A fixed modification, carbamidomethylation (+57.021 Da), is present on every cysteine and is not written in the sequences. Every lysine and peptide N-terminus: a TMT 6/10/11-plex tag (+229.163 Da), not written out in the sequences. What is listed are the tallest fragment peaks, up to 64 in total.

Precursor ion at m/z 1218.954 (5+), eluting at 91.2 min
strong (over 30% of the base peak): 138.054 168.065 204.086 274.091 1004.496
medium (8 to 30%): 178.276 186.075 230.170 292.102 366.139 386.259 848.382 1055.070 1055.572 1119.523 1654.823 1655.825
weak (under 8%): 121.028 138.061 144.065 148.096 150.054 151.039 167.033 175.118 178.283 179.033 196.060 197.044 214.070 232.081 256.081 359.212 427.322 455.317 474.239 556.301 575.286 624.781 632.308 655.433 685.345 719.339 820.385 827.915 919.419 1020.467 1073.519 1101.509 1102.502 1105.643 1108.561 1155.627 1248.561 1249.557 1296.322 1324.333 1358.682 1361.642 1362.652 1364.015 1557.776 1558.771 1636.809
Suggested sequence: none found
Observed mass: 6089.734 Da

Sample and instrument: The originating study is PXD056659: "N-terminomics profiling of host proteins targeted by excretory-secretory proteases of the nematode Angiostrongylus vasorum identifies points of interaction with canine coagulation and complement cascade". Organisms in this study: Canis lupus familiaris and Angiostrongylus vasorum. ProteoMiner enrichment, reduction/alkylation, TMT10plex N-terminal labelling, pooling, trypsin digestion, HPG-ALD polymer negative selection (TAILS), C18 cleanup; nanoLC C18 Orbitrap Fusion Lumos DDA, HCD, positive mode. Sample conditions: material: plasma (citrate); health: healthy; tmt channels: Angiostrongylus vasorum ESP-treated and PBS control, 5 dogs each; extract: post-polymer N-terminal peptides (TAILS). Cleaved with trypsin. Peptides were fragmented with HCD and the spectra were recorded on Orbitrap Fusion Lumos.